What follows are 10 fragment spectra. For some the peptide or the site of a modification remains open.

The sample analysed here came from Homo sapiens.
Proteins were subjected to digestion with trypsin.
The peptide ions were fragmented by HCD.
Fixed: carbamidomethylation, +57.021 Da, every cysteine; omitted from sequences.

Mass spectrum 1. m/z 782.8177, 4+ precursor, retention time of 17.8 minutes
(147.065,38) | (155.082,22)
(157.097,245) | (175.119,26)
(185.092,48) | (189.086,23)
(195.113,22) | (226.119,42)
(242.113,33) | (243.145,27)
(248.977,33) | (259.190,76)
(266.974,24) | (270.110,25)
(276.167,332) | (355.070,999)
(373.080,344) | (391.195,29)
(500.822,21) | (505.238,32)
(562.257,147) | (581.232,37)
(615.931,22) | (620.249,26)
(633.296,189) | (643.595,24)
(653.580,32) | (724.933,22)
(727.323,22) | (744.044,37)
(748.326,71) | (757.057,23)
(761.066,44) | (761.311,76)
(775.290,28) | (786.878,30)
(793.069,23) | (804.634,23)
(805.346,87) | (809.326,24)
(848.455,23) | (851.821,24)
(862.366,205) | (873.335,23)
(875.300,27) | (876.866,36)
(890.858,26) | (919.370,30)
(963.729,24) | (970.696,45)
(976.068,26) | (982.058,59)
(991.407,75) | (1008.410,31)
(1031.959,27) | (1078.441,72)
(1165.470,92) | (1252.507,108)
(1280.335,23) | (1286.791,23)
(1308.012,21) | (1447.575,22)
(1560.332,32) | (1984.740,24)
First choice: SPGDEDDKDCKEEENKSSSEGGDAGNDTR
Posterior probability: 99%
Modifications: only the fixed ones; Bonds covered: 16 of 28
Identified fragments:
(147.065,38) "none" | (155.082,22) "int PG"
(157.097,245) "a2" | (175.119,26) "y1"
(185.092,48) "b2" | (189.086,23) "none"
(195.113,22) "none" | (226.119,42) "none"
(242.113,33) "b3" | (243.145,27) "int NK"
(248.977,33) "none" | (259.190,76) "none"
(266.974,24) "none" | (270.110,25) "int PGD"
(276.167,332) "y2" | (355.070,999) "none"
(373.080,344) "none" | (391.195,29) "y3"
(500.822,21) "none" | (505.238,32) "y4"
(562.257,147) "y5" | (581.232,37) "none"
(615.931,22) "none" | (620.249,26) "none"
(633.296,189) "y6" | (643.595,24) "none"
(653.580,32) "none" | (724.933,22) "none"
(727.323,22) "none" | (744.044,37) "none"
(748.326,71) "y7" | (757.057,23) "none"
(761.066,44) "none" | (761.311,76) "none"
(775.290,28) "none" | (786.878,30) "none"
(793.069,23) "none" | (804.634,23) "none"
(805.346,87) "y8" | (809.326,24) "none"
(848.455,23) "none" | (851.821,24) "none"
(862.366,205) "y9" | (873.335,23) "none"
(875.300,27) "none" | (876.866,36) "y17++"
(890.858,26) "none" | (919.370,30) "none"
(963.729,24) "none" | (970.696,45) "none"
(976.068,26) "none" | (982.058,59) "y27+++"
(991.407,75) "y10" | (1008.410,31) "none"
(1031.959,27) "none" | (1078.441,72) "y11"
(1165.470,92) "y12" | (1252.507,108) "y13"
(1280.335,23) "none" | (1286.791,23) "none"
(1308.012,21) "none" | (1447.575,22) "none"
(1560.332,32) "none" | (1984.740,24) "none"

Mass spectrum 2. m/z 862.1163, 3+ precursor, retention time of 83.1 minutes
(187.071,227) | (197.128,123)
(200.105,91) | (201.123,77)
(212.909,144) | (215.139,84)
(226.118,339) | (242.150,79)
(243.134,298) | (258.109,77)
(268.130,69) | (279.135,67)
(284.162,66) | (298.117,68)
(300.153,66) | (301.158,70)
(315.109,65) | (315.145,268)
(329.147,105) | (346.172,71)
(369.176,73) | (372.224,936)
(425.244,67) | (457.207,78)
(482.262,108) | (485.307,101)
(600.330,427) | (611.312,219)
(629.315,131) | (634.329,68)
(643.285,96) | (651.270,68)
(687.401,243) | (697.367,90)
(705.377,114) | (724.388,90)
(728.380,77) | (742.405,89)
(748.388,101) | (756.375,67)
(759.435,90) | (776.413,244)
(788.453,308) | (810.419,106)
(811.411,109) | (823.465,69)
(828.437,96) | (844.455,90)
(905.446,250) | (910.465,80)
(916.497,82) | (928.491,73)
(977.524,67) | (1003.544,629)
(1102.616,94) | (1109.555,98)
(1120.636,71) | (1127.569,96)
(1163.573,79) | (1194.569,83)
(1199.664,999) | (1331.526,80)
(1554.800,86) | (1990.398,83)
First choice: GELESILWQAEQPVSQTTTLPQK isolated at M+1
Posterior probability: 90%
Modifications: none; Bonds covered: 14 of 22
Identified fragments:
(187.071,227) "b2" | (197.128,123) "int PV"
(200.105,91) "int QA" | (201.123,77) "int SI"
(212.909,144) "none" | (215.139,84) "int TL"
(226.118,339) "int QP" | (242.150,79) "none"
(243.134,298) "int EL" | (258.109,77) "int EQ"
(268.130,69) "none" | (279.135,67) "none"
(284.162,66) "int PVS" | (298.117,68) "none"
(300.153,66) "b3" | (301.158,70) "none"
(315.109,65) "none" | (315.145,268) "int WQ"
(329.147,105) "int QAE" | (346.172,71) "none"
(369.176,73) "none" | (372.224,936) "y3"
(425.244,67) "none" | (457.207,78) "int QAEQ"
(482.262,108) "none" | (485.307,101) "y4"
(600.330,427) "y11++" | (611.312,219) "b6-H2O"
(629.315,131) "b6" | (634.329,68) "none"
(643.285,96) "none" | (651.270,68) "none"
(687.401,243) "y6" | (697.367,90) "none"
(705.377,114) "none" | (724.388,90) "b7-H2O"
(728.380,77) "none" | (742.405,89) "b7"
(748.388,101) "none" | (756.375,67) "none"
(759.435,90) "none" | (776.413,244) "none"
(788.453,308) "y7" | (810.419,106) "none"
(811.411,109) "none" | (823.465,69) "none"
(828.437,96) "y15++" | (844.455,90) "none"
(905.446,250) "none" | (910.465,80) "b8-H2O"
(916.497,82) "y8" | (928.491,73) "b8"
(977.524,67) "none" | (1003.544,629) "y9"
(1102.616,94) "y10" | (1109.555,98) "b10-H2O"
(1120.636,71) "none" | (1127.569,96) "b10"
(1163.573,79) "none" | (1194.569,83) "none"
(1199.664,999) "y11" | (1331.526,80) "none"
(1554.800,86) "none" | (1990.398,83) "none"

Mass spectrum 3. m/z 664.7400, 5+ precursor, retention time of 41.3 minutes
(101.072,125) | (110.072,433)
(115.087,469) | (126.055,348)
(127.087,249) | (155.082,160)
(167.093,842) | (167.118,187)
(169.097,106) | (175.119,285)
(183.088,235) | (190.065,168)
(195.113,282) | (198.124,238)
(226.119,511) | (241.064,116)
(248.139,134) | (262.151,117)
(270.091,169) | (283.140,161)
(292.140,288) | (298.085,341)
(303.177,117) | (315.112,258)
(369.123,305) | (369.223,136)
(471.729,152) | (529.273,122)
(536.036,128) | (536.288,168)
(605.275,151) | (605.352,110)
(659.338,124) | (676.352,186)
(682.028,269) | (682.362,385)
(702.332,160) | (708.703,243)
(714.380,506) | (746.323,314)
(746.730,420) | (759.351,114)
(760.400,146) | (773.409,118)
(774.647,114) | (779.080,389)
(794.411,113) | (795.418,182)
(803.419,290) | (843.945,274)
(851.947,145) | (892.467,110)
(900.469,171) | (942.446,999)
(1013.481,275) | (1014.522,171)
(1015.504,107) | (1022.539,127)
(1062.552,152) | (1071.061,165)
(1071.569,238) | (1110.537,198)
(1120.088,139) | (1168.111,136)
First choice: PQGPPQQ(+0.98)GGHPPPPQGRPQGPPQQGGHPRPPR
Posterior probability: 35%
Other candidates: PQGPPQ(+0.98)QGGHPPPPQGRPQGPPQQGGHPRPPR, probability 35%; PQGPPQQGGHPPPPQGRPQGPPQQGGHPRPPR isolated at M+1, probability 15%
Identified fragments (first sequence):
(101.072,125) "imm(Q)" | (110.072,433) "imm(H)"
(115.087,469) "none" | (126.055,348) "none"
(127.087,249) "none" | (155.082,160) "none"
(167.093,842) "none" | (167.118,187) "none"
(169.097,106) "none" | (175.119,285) "y1"
(183.088,235) "none" | (190.065,168) "none"
(195.113,282) "none" | (198.124,238) "a2"
(226.119,511) "b2" | (241.064,116) "none"
(248.139,134) "none" | (262.151,117) "none"
(270.091,169) "none" | (283.140,161) "b3"
(292.140,288) "int GHP" | (298.085,341) "none"
(303.177,117) "y5-NH3++" | (315.112,258) "none"
(369.123,305) "none" | (369.223,136) "y3"
(471.729,152) "none" | (529.273,122) "none"
(536.036,128) "none" | (536.288,168) "none"
(605.275,151) "int PQQGGH" | (605.352,110) "y5-NH3"
(659.338,124) "none" | (676.352,186) "none"
(682.028,269) "y19+++" | (682.362,385) "y19+++ isotope"
(702.332,160) "none" | (708.703,243) "none"
(714.380,506) "y20+++" | (746.323,314) "none"
(746.730,420) "y21+++" | (759.351,114) "none"
(760.400,146) "none" | (773.409,118) "none"
(774.647,114) "none" | (779.080,389) "y22+++"
(794.411,113) "none" | (795.418,182) "none"
(803.419,290) "y15++" | (843.945,274) "none"
(851.947,145) "none" | (892.467,110) "none"
(900.469,171) "none" | (942.446,999) "none"
(1013.481,275) "none" | (1014.522,171) "none"
(1015.504,107) "none" | (1022.539,127) "y19++"
(1062.552,152) "y20-NH3++" | (1071.061,165) "y20++"
(1071.569,238) "y20++ isotope" | (1110.537,198) "none"
(1120.088,139) "none" | (1168.111,136) "y22++"

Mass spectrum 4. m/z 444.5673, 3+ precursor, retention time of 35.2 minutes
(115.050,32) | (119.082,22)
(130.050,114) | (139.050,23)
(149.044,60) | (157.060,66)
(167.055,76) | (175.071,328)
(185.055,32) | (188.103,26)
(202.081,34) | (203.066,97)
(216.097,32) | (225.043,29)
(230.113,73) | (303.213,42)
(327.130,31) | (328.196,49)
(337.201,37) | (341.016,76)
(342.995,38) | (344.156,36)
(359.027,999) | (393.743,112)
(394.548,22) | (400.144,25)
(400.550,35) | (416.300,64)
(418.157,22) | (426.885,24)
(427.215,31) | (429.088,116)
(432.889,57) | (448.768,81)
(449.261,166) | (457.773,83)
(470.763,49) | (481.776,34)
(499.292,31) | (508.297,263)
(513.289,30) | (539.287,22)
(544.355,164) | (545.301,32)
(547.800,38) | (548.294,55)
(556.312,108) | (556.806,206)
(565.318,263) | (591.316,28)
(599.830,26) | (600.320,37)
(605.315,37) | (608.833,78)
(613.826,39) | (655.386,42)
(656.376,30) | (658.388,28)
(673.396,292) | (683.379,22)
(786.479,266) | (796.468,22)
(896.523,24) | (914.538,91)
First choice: DSNTQIEQLRK
Posterior probability: 99%
Modifications: none; Bonds covered: 9 of 10
Identified fragments:
(115.050,32) "none" | (119.082,22) "none"
(130.050,114) "none" | (139.050,23) "none"
(149.044,60) "none" | (157.060,66) "none"
(167.055,76) "none" | (175.071,328) "a2"
(185.055,32) "b2-H2O" | (188.103,26) "int NT-CO"
(202.081,34) "int SN" | (203.066,97) "b2"
(216.097,32) "int NT" | (225.043,29) "none"
(230.113,73) "int TQ" | (303.213,42) "y2"
(327.130,31) "none" | (328.196,49) "y5-H2O++"
(337.201,37) "y5++" | (341.016,76) "none"
(342.995,38) "none" | (344.156,36) "int NTQ"
(359.027,999) "none" | (393.743,112) "y6++"
(394.548,22) "none" | (400.144,25) "b4-H2O"
(400.550,35) "none" | (416.300,64) "y3"
(418.157,22) "b4" | (426.885,24) "none"
(427.215,31) "none" | (429.088,116) "none"
(432.889,57) "none" | (448.768,81) "y7-H2O++"
(449.261,166) "y7-NH3++" | (457.773,83) "y7++"
(470.763,49) "none" | (481.776,34) "none"
(499.292,31) "y8-H2O++" | (508.297,263) "y8++"
(513.289,30) "none" | (539.287,22) "none"
(544.355,164) "y4" | (545.301,32) "none"
(547.800,38) "none" | (548.294,55) "none"
(556.312,108) "y9-H2O++" | (556.806,206) "y9-NH3++"
(565.318,263) "y9++" | (591.316,28) "none"
(599.830,26) "y10-H2O++" | (600.320,37) "y10-NH3++"
(605.315,37) "none" | (608.833,78) "y10++"
(613.826,39) "none" | (655.386,42) "y5-H2O"
(656.376,30) "y5-NH3" | (658.388,28) "none"
(673.396,292) "y5" | (683.379,22) "none"
(786.479,266) "y6" | (796.468,22) "none"
(896.523,24) "y7-H2O" | (914.538,91) "y7"

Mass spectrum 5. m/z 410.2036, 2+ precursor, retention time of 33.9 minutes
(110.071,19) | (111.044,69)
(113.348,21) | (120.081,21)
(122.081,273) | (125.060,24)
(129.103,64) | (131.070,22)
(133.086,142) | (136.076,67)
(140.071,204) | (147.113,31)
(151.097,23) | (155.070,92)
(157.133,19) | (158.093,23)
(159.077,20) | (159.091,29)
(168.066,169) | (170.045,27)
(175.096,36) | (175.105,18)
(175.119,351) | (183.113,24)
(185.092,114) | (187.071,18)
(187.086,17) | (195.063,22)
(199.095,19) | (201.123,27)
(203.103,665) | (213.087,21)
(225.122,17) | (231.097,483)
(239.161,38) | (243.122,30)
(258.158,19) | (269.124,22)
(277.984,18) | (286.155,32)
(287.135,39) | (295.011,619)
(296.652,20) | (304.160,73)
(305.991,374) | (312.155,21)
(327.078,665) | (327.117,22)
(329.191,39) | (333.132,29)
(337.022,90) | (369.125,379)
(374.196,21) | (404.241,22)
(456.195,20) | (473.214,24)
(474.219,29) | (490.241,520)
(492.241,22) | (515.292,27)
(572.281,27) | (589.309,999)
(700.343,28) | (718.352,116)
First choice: TEVWER
Posterior probability: 99%
Modifications: none; Bonds covered: 5 of 5
Identified fragments:
(110.071,19) "none" | (111.044,69) "none"
(113.348,21) "none" | (120.081,21) "none"
(122.081,273) "none" | (125.060,24) "none"
(129.103,64) "none" | (131.070,22) "none"
(133.086,142) "none" | (136.076,67) "none"
(140.071,204) "none" | (147.113,31) "none"
(151.097,23) "none" | (155.070,92) "none"
(157.133,19) "none" | (158.093,23) "y1-NH3"
(159.077,20) "none" | (159.091,29) "imm(W)"
(168.066,169) "none" | (170.045,27) "none"
(175.096,36) "none" | (175.105,18) "none"
(175.119,351) "y1" | (183.113,24) "none"
(185.092,114) "none" | (187.071,18) "none"
(187.086,17) "none" | (195.063,22) "none"
(199.095,19) "none" | (201.123,27) "none"
(203.103,665) "a2" | (213.087,21) "b2-H2O"
(225.122,17) "none" | (231.097,483) "b2"
(239.161,38) "none" | (243.122,30) "none"
(258.158,19) "int VW-CO" | (269.124,22) "none"
(277.984,18) "none" | (286.155,32) "int VW"
(287.135,39) "y2-NH3" | (295.011,619) "none"
(296.652,20) "none" | (304.160,73) "y2"
(305.991,374) "none" | (312.155,21) "b3-H2O"
(327.078,665) "none" | (327.117,22) "none"
(329.191,39) "none" | (333.132,29) "none"
(337.022,90) "none" | (369.125,379) "none"
(374.196,21) "none" | (404.241,22) "none"
(456.195,20) "none" | (473.214,24) "y3-NH3"
(474.219,29) "none" | (490.241,520) "y3"
(492.241,22) "none" | (515.292,27) "none"
(572.281,27) "y4-NH3" | (589.309,999) "y4"
(700.343,28) "y5-H2O" | (718.352,116) "y5"

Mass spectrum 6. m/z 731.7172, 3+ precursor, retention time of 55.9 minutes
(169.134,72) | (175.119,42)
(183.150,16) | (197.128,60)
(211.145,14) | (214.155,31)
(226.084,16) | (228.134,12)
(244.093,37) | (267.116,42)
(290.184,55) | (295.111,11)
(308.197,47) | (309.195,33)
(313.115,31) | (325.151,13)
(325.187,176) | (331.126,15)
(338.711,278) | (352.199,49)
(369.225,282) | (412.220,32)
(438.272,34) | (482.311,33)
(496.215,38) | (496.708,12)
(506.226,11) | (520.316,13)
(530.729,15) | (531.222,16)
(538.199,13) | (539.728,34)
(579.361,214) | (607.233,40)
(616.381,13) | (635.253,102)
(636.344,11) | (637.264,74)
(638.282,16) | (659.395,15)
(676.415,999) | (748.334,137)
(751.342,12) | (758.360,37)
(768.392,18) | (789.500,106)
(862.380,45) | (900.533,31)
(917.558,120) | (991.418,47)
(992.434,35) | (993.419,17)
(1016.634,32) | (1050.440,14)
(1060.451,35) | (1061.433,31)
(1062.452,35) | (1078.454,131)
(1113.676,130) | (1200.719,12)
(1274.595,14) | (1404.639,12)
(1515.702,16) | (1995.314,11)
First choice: MYENVLNESPVQLPPLPPR
Posterior probability: 99%
Modifications: none; Bonds covered: 13 of 18
Identified fragments:
(169.134,72) "int PV-CO" | (175.119,42) "y1"
(183.150,16) "int LP-CO" | (197.128,60) "int PV"
(211.145,14) "int LP" | (214.155,31) "none"
(226.084,16) "int EN-H2O" | (228.134,12) "int LN"
(244.093,37) "int EN" | (267.116,42) "a2"
(290.184,55) "y5++" | (295.111,11) "b2"
(308.197,47) "int LPP" | (309.195,33) "none"
(313.115,31) "int NES-H2O" | (325.151,13) "none"
(325.187,176) "int PVQ" | (331.126,15) "int NES"
(338.711,278) "y6++" | (352.199,49) "y3-NH3"
(369.225,282) "y3" | (412.220,32) "int SPVQ"
(438.272,34) "int PVQL" | (482.311,33) "y4"
(496.215,38) "none" | (496.708,12) "none"
(506.226,11) "int YENV" | (520.316,13) "none"
(530.729,15) "none" | (531.222,16) "none"
(538.199,13) "b4" | (539.728,34) "none"
(579.361,214) "y5" | (607.233,40) "none"
(616.381,13) "none" | (635.253,102) "none"
(636.344,11) "none" | (637.264,74) "b5"
(638.282,16) "none" | (659.395,15) "y6-NH3"
(676.415,999) "y6" | (748.334,137) "none"
(751.342,12) "none" | (758.360,37) "none"
(768.392,18) "none" | (789.500,106) "y7"
(862.380,45) "none" | (900.533,31) "y8-NH3"
(917.558,120) "y8" | (991.418,47) "none"
(992.434,35) "none" | (993.419,17) "none"
(1016.634,32) "y9" | (1050.440,14) "none"
(1060.451,35) "none" | (1061.433,31) "none"
(1062.452,35) "b9-H2O" | (1078.454,131) "none"
(1113.676,130) "y10" | (1200.719,12) "y11"
(1274.595,14) "none" | (1404.639,12) "b12"
(1515.702,16) "none" | (1995.314,11) "none"

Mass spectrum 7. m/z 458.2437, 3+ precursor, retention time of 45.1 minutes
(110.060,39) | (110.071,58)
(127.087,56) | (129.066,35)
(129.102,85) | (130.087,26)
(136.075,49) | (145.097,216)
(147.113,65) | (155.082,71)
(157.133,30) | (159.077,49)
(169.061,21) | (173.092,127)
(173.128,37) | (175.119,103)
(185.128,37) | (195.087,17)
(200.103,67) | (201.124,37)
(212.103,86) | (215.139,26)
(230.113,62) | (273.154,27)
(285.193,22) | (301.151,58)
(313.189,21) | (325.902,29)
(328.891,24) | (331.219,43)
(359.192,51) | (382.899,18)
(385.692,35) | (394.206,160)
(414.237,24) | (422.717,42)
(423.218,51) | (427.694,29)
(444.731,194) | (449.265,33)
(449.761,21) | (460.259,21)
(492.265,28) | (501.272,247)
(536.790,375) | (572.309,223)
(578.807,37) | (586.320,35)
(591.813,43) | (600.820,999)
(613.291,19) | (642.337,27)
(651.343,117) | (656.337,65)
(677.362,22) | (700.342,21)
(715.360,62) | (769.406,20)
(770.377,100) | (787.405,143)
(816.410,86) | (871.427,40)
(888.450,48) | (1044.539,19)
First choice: ATGAALTPTEERR
Posterior probability: 99%
Modifications: none; Bonds covered: 10 of 12
Identified fragments:
(110.060,39) "none" | (110.071,58) "none"
(127.087,56) "none" | (129.066,35) "int GA"
(129.102,85) "none" | (130.087,26) "none"
(136.075,49) "none" | (145.097,216) "a2"
(147.113,65) "none" | (155.082,71) "b2-H2O"
(157.133,30) "int AL-CO" | (159.077,49) "int TG"
(169.061,21) "none" | (173.092,127) "b2"
(173.128,37) "none" | (175.119,103) "y1"
(185.128,37) "int AL" | (195.087,17) "none"
(200.103,67) "int GAA" | (201.124,37) "none"
(212.103,86) "b3-H2O" | (215.139,26) "int LT"
(230.113,62) "b3" | (273.154,27) "a4"
(285.193,22) "none" | (301.151,58) "b4"
(313.189,21) "int GAAL" | (325.902,29) "none"
(328.891,24) "none" | (331.219,43) "y2"
(359.192,51) "none" | (382.899,18) "none"
(385.692,35) "y6-NH3++" | (394.206,160) "y6++"
(414.237,24) "none" | (422.717,42) "none"
(423.218,51) "none" | (427.694,29) "none"
(444.731,194) "y7++" | (449.265,33) "none"
(449.761,21) "none" | (460.259,21) "y3"
(492.265,28) "y8-H2O++" | (501.272,247) "y8++"
(536.790,375) "y9++" | (572.309,223) "y10++"
(578.807,37) "none" | (586.320,35) "b7"
(591.813,43) "y11-H2O++" | (600.820,999) "y11++"
(613.291,19) "int PTEER" | (642.337,27) "y12-H2O++"
(651.343,117) "y12++" | (656.337,65) "none"
(677.362,22) "none" | (700.342,21) "none"
(715.360,62) "none" | (769.406,20) "none"
(770.377,100) "y6-NH3" | (787.405,143) "y6"
(816.410,86) "none" | (871.427,40) "y7-NH3"
(888.450,48) "y7" | (1044.539,19) "none"

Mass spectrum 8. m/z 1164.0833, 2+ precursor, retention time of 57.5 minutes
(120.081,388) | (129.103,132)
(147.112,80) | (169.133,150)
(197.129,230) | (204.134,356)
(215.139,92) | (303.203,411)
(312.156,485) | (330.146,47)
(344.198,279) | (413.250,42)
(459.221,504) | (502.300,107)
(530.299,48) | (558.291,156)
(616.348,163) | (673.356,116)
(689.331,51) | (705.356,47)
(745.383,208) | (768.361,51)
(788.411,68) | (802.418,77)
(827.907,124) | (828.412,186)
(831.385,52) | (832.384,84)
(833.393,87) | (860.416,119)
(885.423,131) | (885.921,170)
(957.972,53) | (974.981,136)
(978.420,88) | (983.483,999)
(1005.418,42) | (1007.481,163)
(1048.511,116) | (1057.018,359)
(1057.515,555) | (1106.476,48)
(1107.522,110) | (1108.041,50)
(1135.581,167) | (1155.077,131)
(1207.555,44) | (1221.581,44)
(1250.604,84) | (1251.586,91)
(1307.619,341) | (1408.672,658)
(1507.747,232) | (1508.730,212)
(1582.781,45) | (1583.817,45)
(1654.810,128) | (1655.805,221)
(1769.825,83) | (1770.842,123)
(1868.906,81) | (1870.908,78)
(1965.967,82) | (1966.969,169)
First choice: ITFPVDFVTGDKFDENAQVGK
Posterior probability: 99%
Modifications: none; Bonds covered: 18 of 20
Identified fragments:
(120.081,388) "imm(F)" | (129.103,132) "y1-H2O"
(147.112,80) "y1" | (169.133,150) "none"
(197.129,230) "b2-H2O" | (204.134,356) "y2"
(215.139,92) "b2" | (303.203,411) "y3"
(312.156,485) "int PVD" | (330.146,47) "none"
(344.198,279) "b3-H2O" | (413.250,42) "y4-H2O"
(459.221,504) "int FPVD" | (502.300,107) "y5"
(530.299,48) "none" | (558.291,156) "int PVDFV"
(616.348,163) "y6" | (673.356,116) "b6"
(689.331,51) "none" | (705.356,47) "none"
(745.383,208) "y7" | (768.361,51) "none"
(788.411,68) "none" | (802.418,77) "b7-H2O"
(827.907,124) "y15++" | (828.412,186) "y15++ isotope"
(831.385,52) "none" | (832.384,84) "none"
(833.393,87) "none" | (860.416,119) "y8"
(885.423,131) "y16++" | (885.921,170) "y16++ isotope"
(957.972,53) "none" | (974.981,136) "none"
(978.420,88) "none" | (983.483,999) "y18++"
(1005.418,42) "none" | (1007.481,163) "y9"
(1048.511,116) "y19-NH3++" | (1057.018,359) "y19++"
(1057.515,555) "y19++ isotope" | (1106.476,48) "none"
(1107.522,110) "none" | (1108.041,50) "none"
(1135.581,167) "y10" | (1155.077,131) "precursor-H2O++"
(1207.555,44) "none" | (1221.581,44) "none"
(1250.604,84) "y11" | (1251.586,91) "none"
(1307.619,341) "y12" | (1408.672,658) "y13"
(1507.747,232) "y14" | (1508.730,212) "none"
(1582.781,45) "b14" | (1583.817,45) "none"
(1654.810,128) "y15" | (1655.805,221) "y15 isotope"
(1769.825,83) "y16" | (1770.842,123) "y16 isotope"
(1868.906,81) "y17" | (1870.908,78) "none"
(1965.967,82) "y18" | (1966.969,169) "y18 isotope"

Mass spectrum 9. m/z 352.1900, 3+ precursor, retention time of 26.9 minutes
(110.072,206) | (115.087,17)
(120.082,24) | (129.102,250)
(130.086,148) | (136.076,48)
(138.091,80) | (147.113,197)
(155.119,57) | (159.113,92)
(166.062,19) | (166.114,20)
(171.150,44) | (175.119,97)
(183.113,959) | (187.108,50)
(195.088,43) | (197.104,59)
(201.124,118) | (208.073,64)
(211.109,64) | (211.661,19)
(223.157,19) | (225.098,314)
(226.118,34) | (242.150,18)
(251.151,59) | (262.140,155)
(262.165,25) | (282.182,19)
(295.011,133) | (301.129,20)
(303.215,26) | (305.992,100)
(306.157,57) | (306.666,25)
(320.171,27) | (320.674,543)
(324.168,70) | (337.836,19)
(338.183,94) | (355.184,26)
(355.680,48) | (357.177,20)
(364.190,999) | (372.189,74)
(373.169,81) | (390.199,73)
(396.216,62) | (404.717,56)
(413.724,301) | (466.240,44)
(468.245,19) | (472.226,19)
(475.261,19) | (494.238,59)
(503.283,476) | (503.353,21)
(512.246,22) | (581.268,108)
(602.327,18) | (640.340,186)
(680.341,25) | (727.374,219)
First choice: Q(+0.98)VVSHLQDK
Posterior probability: 98%
Modifications: deamidation on Q1; Bonds covered: 7 of 8
Identified fragments:
(110.072,206) "imm(H)" | (115.087,17) "none"
(120.082,24) "none" | (129.102,250) "y1-H2O"
(130.086,148) "y1-NH3" | (136.076,48) "none"
(138.091,80) "none" | (147.113,197) "y1"
(155.119,57) "none" | (159.113,92) "int VS-CO"
(166.062,19) "none" | (166.114,20) "none"
(171.150,44) "none" | (175.119,97) "none"
(183.113,959) "none" | (187.108,50) "int VS"
(195.088,43) "none" | (197.104,59) "int SH-CO"
(201.124,118) "a2" | (208.073,64) "none"
(211.109,64) "b2-H2O" | (211.661,19) "none"
(223.157,19) "int HL-CO" | (225.098,314) "int SH"
(226.118,34) "none" | (242.150,18) "int LQ"
(251.151,59) "int HL" | (262.140,155) "y2"
(262.165,25) "none" | (282.182,19) "none"
(295.011,133) "none" | (301.129,20) "none"
(303.215,26) "none" | (305.992,100) "none"
(306.157,57) "int VSH-H2O" | (306.666,25) "none"
(320.171,27) "int SHL-H2O" | (320.674,543) "y5++"
(324.168,70) "int VSH" | (337.836,19) "none"
(338.183,94) "int SHL" | (355.184,26) "y6-H2O++"
(355.680,48) "y6-NH3++" | (357.177,20) "int LQD"
(364.190,999) "y6++" | (372.189,74) "y3-H2O"
(373.169,81) "y3-NH3" | (390.199,73) "y3"
(396.216,62) "none" | (404.717,56) "y7-H2O++"
(413.724,301) "y7++" | (466.240,44) "int SHLQ"
(468.245,19) "none" | (472.226,19) "none"
(475.261,19) "none" | (494.238,59) "int HLQD"
(503.283,476) "y4" | (503.353,21) "none"
(512.246,22) "none" | (581.268,108) "none"
(602.327,18) "none" | (640.340,186) "y5"
(680.341,25) "none" | (727.374,219) "y6"

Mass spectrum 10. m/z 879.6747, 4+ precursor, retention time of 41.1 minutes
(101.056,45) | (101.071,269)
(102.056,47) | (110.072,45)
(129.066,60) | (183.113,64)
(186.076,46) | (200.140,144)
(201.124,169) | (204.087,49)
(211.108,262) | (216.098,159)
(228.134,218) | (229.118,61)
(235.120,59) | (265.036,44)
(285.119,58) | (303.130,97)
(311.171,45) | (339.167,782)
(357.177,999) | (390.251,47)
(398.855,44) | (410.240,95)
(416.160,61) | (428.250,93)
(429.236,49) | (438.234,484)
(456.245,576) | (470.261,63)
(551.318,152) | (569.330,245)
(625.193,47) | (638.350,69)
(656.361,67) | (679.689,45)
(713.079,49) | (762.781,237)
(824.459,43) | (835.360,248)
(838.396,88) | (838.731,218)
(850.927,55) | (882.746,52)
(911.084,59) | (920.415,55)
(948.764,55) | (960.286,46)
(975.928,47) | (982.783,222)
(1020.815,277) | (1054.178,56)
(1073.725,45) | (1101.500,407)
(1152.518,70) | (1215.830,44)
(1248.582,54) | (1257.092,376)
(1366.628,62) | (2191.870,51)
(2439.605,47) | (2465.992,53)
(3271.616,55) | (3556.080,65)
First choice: EVQVLSQSMPLTPHQAVPSGERPYMCVECGK isolated at M+1
Posterior probability: 90%
Modifications: only the fixed ones; Bonds covered: 10 of 30
Identified fragments:
(101.056,45) "none" | (101.071,269) "imm(Q)"
(102.056,47) "a1" | (110.072,45) "imm(H)"
(129.066,60) "none" | (183.113,64) "none"
(186.076,46) "none" | (200.140,144) "int VQ-CO"
(201.124,169) "a2" | (204.087,49) "none"
(211.108,262) "b2-H2O" | (216.098,159) "int SQ"
(228.134,218) "int VQ" | (229.118,61) "b2"
(235.120,59) "int PH" | (265.036,44) "none"
(285.119,58) "int SQS-H2O" | (303.130,97) "int SQS"
(311.171,45) "none" | (339.167,782) "b3-H2O"
(357.177,999) "b3" | (390.251,47) "none"
(398.855,44) "none" | (410.240,95) "none"
(416.160,61) "none" | (428.250,93) "a4"
(429.236,49) "none" | (438.234,484) "b4-H2O"
(456.245,576) "b4" | (470.261,63) "none"
(551.318,152) "b5-H2O" | (569.330,245) "b5"
(625.193,47) "none" | (638.350,69) "b6-H2O"
(656.361,67) "b6" | (679.689,45) "none"
(713.079,49) "none" | (762.781,237) "none"
(824.459,43) "none" | (835.360,248) "y14++"
(838.396,88) "y22+++" | (838.731,218) "y22+++ isotope"
(850.927,55) "none" | (882.746,52) "none"
(911.084,59) "y24+++" | (920.415,55) "y16++"
(948.764,55) "none" | (960.286,46) "none"
(975.928,47) "y17-NH3++" | (982.783,222) "y26+++"
(1020.815,277) "none" | (1054.178,56) "none"
(1073.725,45) "none" | (1101.500,407) "y19++"
(1152.518,70) "none" | (1215.830,44) "none"
(1248.582,54) "y22-NH3++" | (1257.092,376) "y22++"
(1366.628,62) "none" | (2191.870,51) "none"
(2439.605,47) "none" | (2465.992,53) "none"
(3271.616,55) "none" | (3556.080,65) "none"